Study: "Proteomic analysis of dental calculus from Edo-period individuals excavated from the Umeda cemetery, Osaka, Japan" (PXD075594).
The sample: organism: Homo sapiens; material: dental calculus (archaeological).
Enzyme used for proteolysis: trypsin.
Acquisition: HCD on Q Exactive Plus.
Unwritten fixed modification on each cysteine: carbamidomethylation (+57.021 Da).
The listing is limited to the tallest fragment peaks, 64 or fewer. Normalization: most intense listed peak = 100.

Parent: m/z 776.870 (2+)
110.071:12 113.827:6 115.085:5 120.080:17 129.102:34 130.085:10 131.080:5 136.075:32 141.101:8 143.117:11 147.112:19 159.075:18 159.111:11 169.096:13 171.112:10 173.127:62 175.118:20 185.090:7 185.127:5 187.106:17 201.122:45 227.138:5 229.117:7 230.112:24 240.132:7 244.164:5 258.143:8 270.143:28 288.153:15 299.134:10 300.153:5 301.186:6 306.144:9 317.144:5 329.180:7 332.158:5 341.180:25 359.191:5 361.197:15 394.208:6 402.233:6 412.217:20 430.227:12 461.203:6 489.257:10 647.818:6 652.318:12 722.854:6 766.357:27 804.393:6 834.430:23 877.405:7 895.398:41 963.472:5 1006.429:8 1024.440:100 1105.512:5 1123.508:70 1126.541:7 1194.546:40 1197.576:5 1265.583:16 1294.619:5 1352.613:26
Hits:
1. SLSAAVEENYQWR (prob. 99%)
Elemental formula: C68H101N19O23
Backbone bonds with an ion: 11 of 12
Measured neutral mass: 1551.725 Da
Interpreted peaks: int(SA-28) at 131.080, Imm-Y at 136.075, int(AV-28) at 143.117, int(SA) at 159.075, int(AV) at 171.112, a2 at 173.127, y1 at 175.118, b2 at 201.122, int(VE) at 229.117, int(SAA) at 230.112, b3-18 at 270.143, b3 at 288.153, int(AVE) at 300.153, int(SAAV) at 329.180, b4-18 at 341.180, b4 at 359.191, y2 at 361.197, a5 at 402.233, b5-18 at 412.217, b5 at 430.227, y3 at 489.257, y4 at 652.318, y5 at 766.357, y6 at 895.398, y7-18 at 1006.429, y7 at 1024.440, y8 at 1123.508, y9 at 1194.546, y10 at 1265.583, y11 at 1352.613